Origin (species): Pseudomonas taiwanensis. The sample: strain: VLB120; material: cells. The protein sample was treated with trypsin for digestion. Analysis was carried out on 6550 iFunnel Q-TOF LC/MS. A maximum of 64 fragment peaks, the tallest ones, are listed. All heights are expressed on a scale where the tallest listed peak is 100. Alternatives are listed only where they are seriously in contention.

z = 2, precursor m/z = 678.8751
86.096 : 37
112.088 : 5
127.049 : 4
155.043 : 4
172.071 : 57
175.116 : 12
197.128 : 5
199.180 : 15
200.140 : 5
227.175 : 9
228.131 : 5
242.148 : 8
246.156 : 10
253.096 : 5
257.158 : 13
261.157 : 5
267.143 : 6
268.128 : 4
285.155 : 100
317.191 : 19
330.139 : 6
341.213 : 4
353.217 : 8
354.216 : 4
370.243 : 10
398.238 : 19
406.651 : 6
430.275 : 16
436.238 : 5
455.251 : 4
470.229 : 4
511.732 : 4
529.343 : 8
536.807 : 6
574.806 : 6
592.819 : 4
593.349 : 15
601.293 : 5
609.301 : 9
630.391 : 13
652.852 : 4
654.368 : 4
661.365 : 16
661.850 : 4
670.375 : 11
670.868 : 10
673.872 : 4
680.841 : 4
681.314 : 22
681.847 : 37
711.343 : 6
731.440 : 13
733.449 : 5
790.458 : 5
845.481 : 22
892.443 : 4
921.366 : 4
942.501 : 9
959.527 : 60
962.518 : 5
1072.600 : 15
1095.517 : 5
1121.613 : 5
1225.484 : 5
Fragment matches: 175.12 y(1)+; 246.16 y(2)+; 317.19 y(3)+; 430.28 y(4)+; 529.34 y(5)+; 630.39 y(6)+; 731.44 y(7)+; 845.48 y(8)+; 959.53 y(9)+; 1072.60 y(10)+; 536.81 y(10)++; 593.35 y(11)++; 172.07 b(2)+; 285.16 b(3)+; 398.24 b(4)+; 942.50 y(9)-NH3+; 155.04 b(2)-NH3+; 267.14 b(3)-H2O+; 268.13 b(3)-NH3+; 609.30 b(6)-NH3+; 257.16 a(3)+; 370.24 a(4)+; 670.38 prec-NH3++; 199.18 LI-CO internal; 227.18 LI internal; 330.14 NNT internal; 86.10 immonium L/I; 112.09 immonium R-NH3
Sequence: GNLINNTTVLAAR
Confidence: very high, 99%
Modified residues: none; Monoisotopic mass: 1355.7521 Da; Precursor mass error: -12.1 ppm; Backbone bonds with an ion: 11 of 12; Source protein: 50S ribosome-binding GTPase (HU747_04750, A0ABR6V3X6); Location: 420-432; Order not shown by the fragments: G1-N2